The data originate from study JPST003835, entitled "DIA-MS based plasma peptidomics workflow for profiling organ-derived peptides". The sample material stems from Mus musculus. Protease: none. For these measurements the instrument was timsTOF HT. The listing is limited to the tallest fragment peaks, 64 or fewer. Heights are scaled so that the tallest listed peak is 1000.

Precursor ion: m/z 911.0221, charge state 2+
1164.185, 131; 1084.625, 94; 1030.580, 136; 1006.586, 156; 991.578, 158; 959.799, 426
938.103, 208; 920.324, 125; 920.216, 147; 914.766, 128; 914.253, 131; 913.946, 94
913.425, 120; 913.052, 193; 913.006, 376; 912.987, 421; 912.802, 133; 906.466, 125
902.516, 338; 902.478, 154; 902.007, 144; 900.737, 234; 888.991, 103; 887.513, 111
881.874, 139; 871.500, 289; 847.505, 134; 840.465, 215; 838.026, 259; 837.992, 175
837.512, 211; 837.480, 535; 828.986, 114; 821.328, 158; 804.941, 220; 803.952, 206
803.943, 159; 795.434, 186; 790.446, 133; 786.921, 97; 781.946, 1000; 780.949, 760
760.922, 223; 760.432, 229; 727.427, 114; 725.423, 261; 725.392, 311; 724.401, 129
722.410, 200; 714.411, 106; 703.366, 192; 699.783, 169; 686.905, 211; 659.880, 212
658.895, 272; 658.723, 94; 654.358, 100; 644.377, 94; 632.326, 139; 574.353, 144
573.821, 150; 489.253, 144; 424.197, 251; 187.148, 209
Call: TLSKSDAKKAASKMLLE, probable
Mods: none
Backbone bonds with an ion: 8 of 16
Source protein: Chitinase domain-containing protein 1 (Chid1, Q922Q9)
Residues: 20-36
Protein's organism: Mus musculus
Neutral mass: 1820.030 Da
Assigned peaks: a2 at 187.148; b6 at 632.326; b7 at 703.366; b14 2+ at 724.401; y14 2+ at 760.432; b15 2+ at 780.949; y15-NH3 2+ at 795.434; y15 2+ at 803.943; b16-NH3 2+ at 828.986; b16 2+ at 837.480; p-H2O 2+ at 902.007; b10 at 1030.580